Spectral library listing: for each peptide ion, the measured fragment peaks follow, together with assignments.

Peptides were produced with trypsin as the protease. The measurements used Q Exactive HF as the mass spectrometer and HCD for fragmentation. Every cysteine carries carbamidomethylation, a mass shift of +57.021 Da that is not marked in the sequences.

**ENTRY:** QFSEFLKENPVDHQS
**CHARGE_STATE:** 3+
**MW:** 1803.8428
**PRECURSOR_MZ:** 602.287
Ion m/z | rel_int | Annotation
---: | ---: | ---:
101.072 | 9 | a1
102.055 | 4 | imm(E)
103.876 | 2 | 
110.072 | 12 | imm(H)
120.081 | 100 | imm(F)
129.103 | 31 | 
136.076 | 4 | 
147.113 | 8 | 
156.016 | 2 | 
171.075 | 2 | 
180.391 | 2 | 
189.087 | 3 | 
199.072 | 10 | 
214.007 | 2 | 
216.098 | 12 | y2-H2O
217.078 | 20 | y2-NH3
230.129 | 12 | 
231.113 | 28 | 
233.165 | 5 | 
234.106 | 5 | y2
242.185 | 2 | int(LK)
245.091 | 12 | 
248.139 | 21 | a2
253.092 | 4 | int(DH)
258.125 | 4 | b2-H2O
259.105 | 2 | b2-NH3
262.118 | 19 | 
266.126 | 4 | int(HQ)
276.134 | 5 | b2
302.084 | 14 | 
309.155 | 3 | 
310.176 | 9 | 
341.661 | 11 | y6 2+
344.676 | 2 | 
346.140 | 9 | b3-NH3
364.150 | 12 | int(FSE)
371.167 | 13 | y3
381.148 | 3 | 
411.223 | 4 | 
447.149 | 3 | 
449.215 | 5 | int(PVDH)
457.172 | 12 | 
474.199 | 4 | b4-H2O
475.184 | 4 | b4-NH3
486.195 | 13 | y4
487.750 | 3 | 
496.235 | 2 | 
496.747 | 3 | b8-NH3 2+
525.310 | 3 | 
527.252 | 11 | y9 2+
553.265 | 2 | b9-H2O 2+
577.270 | 4 | int(PVDHQ)
583.795 | 3 | y10 2+
585.261 | 8 | y5
590.942 | 3 | 
596.290 | 9 | precursor-H2O 3+
621.267 | 11 | b5-H2O
625.358 | 13 | 
626.354 | 15 | 
648.822 | 4 | y11-NH3 2+
657.329 | 9 | y11 2+
664.301 | 4 | y6-H2O
665.293 | 3 | y6-NH3
682.316 | 29 | y6
708.836 | 3 | b12-H2O 2+
713.340 | 4 | y12-NH3 2+
734.357 | 12 | b6-H2O
738.441 | 3 | 
739.443 | 8 | 
765.364 | 8 | y13 2+
777.372 | 3 | b13-H2O 2+
796.372 | 4 | 
820.358 | 3 | 
853.472 | 3 | 
854.458 | 8 | 
907.395 | 2 | y8-H2O
925.395 | 9 | y8
940.504 | 10 | 
941.504 | 25 | 
986.388 | 2 | 
992.480 | 3 | b8-NH3
1036.460 | 3 | y9-NH3
1037.529 | 3 | 
1053.489 | 5 | y9
1055.527 | 14 | 
1430.352 | 2 | 
Confidence: very high, 99%

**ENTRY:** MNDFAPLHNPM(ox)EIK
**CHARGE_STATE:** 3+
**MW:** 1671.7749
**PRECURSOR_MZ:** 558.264
Ion m/z | rel_int | Annotation
---: | ---: | ---:
104.053 | 73 | imm(M)
110.071 | 12 | imm(H)
112.076 | 8 | 
120.081 | 23 | imm(F)
127.087 | 5 | 
129.102 | 60 | y1-H2O
130.086 | 9 | y1-NH3
136.076 | 57 | 
141.102 | 59 | 
147.113 | 26 | y1
155.117 | 6 | 
159.092 | 6 | 
160.079 | 64 | 
169.097 | 69 | 
173.128 | 9 | 
175.090 | 11 | 
175.119 | 17 | 
183.113 | 7 | 
183.149 | 8 | 
185.165 | 20 | 
188.245 | 5 | 
200.139 | 49 | 
201.069 | 23 | 
201.124 | 6 | 
203.084 | 20 | 
205.101 | 42 | 
209.091 | 10 | 
209.611 | 38 | 
212.103 | 7 | 
226.119 | 30 | 
228.135 | 6 | 
229.064 | 10 | b2-NH3
230.075 | 16 | 
230.139 | 7 | 
233.095 | 37 | 
235.107 | 6 | 
235.144 | 24 | 
244.128 | 25 | 
246.091 | 9 | b2
260.196 | 20 | y2
263.101 | 11 | 
302.098 | 20 | 
339.203 | 19 | 
341.182 | 20 | 
357.217 | 90 | 
361.116 | 9 | b3
374.146 | 5 | 
375.204 | 5 | 
377.145 | 10 | 
392.165 | 6 | 
431.151 | 5 | 
441.261 | 31 | 
441.766 | 74 | 
442.712 | 7 | y7 2+
443.764 | 19 | 
444.265 | 24 | 
448.185 | 8 | 
456.281 | 10 | 
463.163 | 8 | 
472.285 | 7 | 
492.290 | 6 | 
503.291 | 20 | 
515.789 | 6 | y9-CH4SO 2+
547.789 | 38 | y9 2+
569.340 | 6 | 
575.355 | 6 | 
583.304 | 11 | y10 2+
612.847 | 6 | 
633.330 | 20 | y5
643.299 | 6 | 
658.391 | 41 | 
695.383 | 8 | 
713.431 | 100 | 
714.858 | 6 | 
718.406 | 6 | 
747.372 | 10 | y6
757.454 | 33 | 
758.457 | 35 | 
761.418 | 11 | 
771.372 | 9 | y13 2+
784.469 | 9 | 
785.483 | 13 | 
789.477 | 7 | 
799.396 | 8 | 
870.536 | 27 | 
871.542 | 34 | 
881.518 | 56 | 
882.522 | 84 | 
885.531 | 7 | 
886.527 | 31 | 
915.502 | 7 | 
1030.561 | 8 | y9-CH4SO
1094.560 | 21 | y9
1095.578 | 7 | 
Confidence: very high, 99%